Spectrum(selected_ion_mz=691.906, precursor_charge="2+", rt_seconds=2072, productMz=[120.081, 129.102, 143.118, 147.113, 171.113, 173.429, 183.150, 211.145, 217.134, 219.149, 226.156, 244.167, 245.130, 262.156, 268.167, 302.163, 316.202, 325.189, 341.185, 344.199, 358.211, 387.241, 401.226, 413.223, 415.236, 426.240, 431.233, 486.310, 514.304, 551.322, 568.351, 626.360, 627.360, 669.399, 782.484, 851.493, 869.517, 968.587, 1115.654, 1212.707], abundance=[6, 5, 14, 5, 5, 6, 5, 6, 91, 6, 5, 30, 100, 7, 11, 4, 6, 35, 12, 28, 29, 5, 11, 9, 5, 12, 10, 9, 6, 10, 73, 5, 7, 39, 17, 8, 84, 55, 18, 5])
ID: GLPFVSLTPINPK
Match probability: 99%
Modified residues: none | Theoretical neutral mass: 1381.7969 Da | Intensity explained: 92% | Backbone bonds with an ion: 10 of 12 | From protein: N-acetyltransferase domain-containing protein (HMPREF0397_0176, D5RAE1) | Position in protein: 104-116 | Taxon: Fusobacterium nucleatum | Neutral mass: 1381.797 Da | Order not shown by the fragments: G1-L2, P9-I10
Explained peaks:
y1: 147.113
y2: 244.167
y3: 358.211
y5: 568.351
y6: 669.399
y7: 782.484
y8: 869.517
y9: 968.587
y10: 1115.654
y11: 1212.707
b2: 171.113
b3: 268.167
b4: 415.236
b5: 514.304
y1-H2O: 129.102
y2-H2O: 226.156
y3-NH3: 341.185
y5-NH3: 551.322
y8-H2O: 851.493
a2: 143.118
a4: 387.241
a5: 486.310
internal LP-CO: 183.150
internal LP: 211.145
internal PF-CO: 217.134
internal PF: 245.130
internal PIN: 325.189
internal PFV: 344.199
internal TPIN: 426.240
internal PFVS: 431.233
immonium F: 120.081

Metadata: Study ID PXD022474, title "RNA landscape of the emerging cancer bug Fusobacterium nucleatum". Organism: Fusobacterium nucleatum subsp. nucleatum ATCC 23726. The digesting enzyme was trypsin. Setup: Orbitrap Fusion, HCD.